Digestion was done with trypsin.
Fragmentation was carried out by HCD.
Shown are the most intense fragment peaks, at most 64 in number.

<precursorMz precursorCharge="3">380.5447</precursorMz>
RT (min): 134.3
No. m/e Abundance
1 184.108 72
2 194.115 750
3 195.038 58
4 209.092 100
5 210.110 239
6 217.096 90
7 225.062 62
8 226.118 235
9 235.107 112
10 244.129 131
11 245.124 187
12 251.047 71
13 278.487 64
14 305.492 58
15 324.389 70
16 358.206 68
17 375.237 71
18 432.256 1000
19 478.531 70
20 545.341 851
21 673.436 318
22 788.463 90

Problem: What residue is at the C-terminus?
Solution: Arginine (R).

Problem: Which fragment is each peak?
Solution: {"244.129": "internal-DK", "245.124": "y2-NH3", "358.206": "y3-NH3", "375.237": "y3", "432.256": "y4", "545.341": "y5", "673.436": "y6", "788.463": "y7"}

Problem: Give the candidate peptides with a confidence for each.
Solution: GFFDKLGLSR
Match confidence: 0.99

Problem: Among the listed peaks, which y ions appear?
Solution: y3, y4, y5, y6 and y7.

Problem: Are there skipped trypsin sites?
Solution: The chain stayed uncut after K5, which makes 1.

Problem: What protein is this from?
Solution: Signal recognition particle receptor FtsY (ftsY, Q8KFX0), residues 2 to 11.

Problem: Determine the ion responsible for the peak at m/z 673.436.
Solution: For m/z 673.436, the assignment is y6: the last 6 residues (KLGLSR), charge 1+.